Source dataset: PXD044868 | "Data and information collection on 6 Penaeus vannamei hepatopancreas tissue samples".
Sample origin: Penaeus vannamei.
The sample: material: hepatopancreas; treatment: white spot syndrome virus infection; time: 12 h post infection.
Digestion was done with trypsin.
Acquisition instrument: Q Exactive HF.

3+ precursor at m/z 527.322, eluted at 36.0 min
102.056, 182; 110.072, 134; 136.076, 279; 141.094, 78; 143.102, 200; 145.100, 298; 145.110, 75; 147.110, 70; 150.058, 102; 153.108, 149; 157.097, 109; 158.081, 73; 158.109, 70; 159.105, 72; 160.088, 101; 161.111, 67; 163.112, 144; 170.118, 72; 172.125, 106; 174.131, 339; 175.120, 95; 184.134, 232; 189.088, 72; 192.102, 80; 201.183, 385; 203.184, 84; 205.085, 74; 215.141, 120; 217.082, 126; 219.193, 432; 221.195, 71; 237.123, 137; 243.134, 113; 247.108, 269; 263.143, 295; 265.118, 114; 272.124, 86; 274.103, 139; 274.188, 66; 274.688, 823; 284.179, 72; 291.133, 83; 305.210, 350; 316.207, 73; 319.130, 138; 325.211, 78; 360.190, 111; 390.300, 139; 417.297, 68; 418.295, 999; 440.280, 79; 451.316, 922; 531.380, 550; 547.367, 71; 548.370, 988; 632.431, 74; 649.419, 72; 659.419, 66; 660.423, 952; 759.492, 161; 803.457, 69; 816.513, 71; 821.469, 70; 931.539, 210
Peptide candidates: {"[+304.2054]-LIEVGDTPK[+304.2054]": "50%", "[+304.2054]-IIEVGDTPK[+304.2054]": "50%"}
The I/L forms fit the peaks equally well.
Precursor neutral mass: 1578.944 Da
Peak assignments (first sequence): [(102.056, "Imm-E"), (157.097, "int VG"), (189.088, "int DT-28"), (217.082, "int DT"), (243.134, "int IE"), (272.124, "int VGD"), (274.103, "int GDT"), (274.688, "y2^2"), (305.210, "whole tag"), (316.207, "y3-18^2"), (325.211, "y3^2"), (390.300, "a1"), (418.295, "b1"), (451.316, "y1"), (531.380, "b2"), (548.370, "y2"), (632.431, "a3"), (649.419, "y3"), (660.423, "b3"), (759.492, "b4"), (803.457, "y5-18"), (816.513, "b5"), (821.469, "y5"), (931.539, "b6")]